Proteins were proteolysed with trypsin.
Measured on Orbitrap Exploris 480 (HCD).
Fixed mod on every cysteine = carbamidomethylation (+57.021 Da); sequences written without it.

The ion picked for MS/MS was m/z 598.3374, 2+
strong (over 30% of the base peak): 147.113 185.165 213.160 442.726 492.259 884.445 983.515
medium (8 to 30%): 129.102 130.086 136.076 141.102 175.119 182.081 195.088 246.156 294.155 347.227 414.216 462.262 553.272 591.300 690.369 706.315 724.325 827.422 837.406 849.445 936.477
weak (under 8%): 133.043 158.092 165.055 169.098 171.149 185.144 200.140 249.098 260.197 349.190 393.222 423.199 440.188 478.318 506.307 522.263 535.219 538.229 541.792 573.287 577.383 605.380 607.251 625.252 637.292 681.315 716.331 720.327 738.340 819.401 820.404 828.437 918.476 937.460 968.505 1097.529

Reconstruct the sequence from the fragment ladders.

The precursor m/z of 598.3374 at charge 2+ translates to a neutral mass of 1194.660 Da.

y-ion series, C-terminus onward, starting at 19.018 (water plus a proton):
y1 147.113: +128.095 = K
y2 260.197: +113.084 = L/I
y3 347.227: +87.030 = S
y4 462.262: +115.035 = D
y5 591.300: +129.038 = E
y6 690.369: +99.069 = V
y7 827.422: +137.053 = H
y8 884.445: +57.023 = G
y9 983.515: +99.070 = V
Spacing between the final y ion and MH+: 212.15 = a mass that would fit L/I + V

From the N-terminus, the b series, with one proton (1.007) as its origin:
b2 213.160: +212.153 = a mass that would fit L/I + V
b(n) 506.307: +293.147 = a mass that would fit H + R
b(n) 605.380: +99.073 = V
b(n) 849.445: +244.065 = a mass that would fit D + E
b(n) 936.477: +87.032 = S
From: last b ion; to: whole peptide (MH+ - H2O); difference: 241.18 = a mass that would fit K + L/I

Putting the steps together: <gap 212.153>VGHVEDSLK. This is not a full sequence. Each L may be isoleucine.

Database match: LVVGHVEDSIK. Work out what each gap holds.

- LV: calculated 212.152, observed 212.153
The whole peptide comes to 1194.661 Da, against 1194.660 measured.

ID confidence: very high
Annotated peaks: 129.102 (y1-H2O), 130.086 (y1-NH3), 147.113 (y1), 185.165 (a2), 195.088 (int GH), 213.160 (b2), 260.197 (y2), 294.155 (int VGH), 347.227 (y3), 393.222 (int VVGH), 414.216 (y7(2+)), 423.199 (int GHVE), 442.726 (y8(2+)), 462.262 (y4), 492.259 (y9(2+)), 506.307 (b5), 541.792 (y10(2+)), 573.287 (y5-H2O), 577.383 (a6), 591.300 (y5), 605.380 (b6), 690.369 (y6), 827.422 (y7), 849.445 (b8), 884.445 (y8), 918.476 (b9-H2O), 936.477 (b9), 983.515 (y9)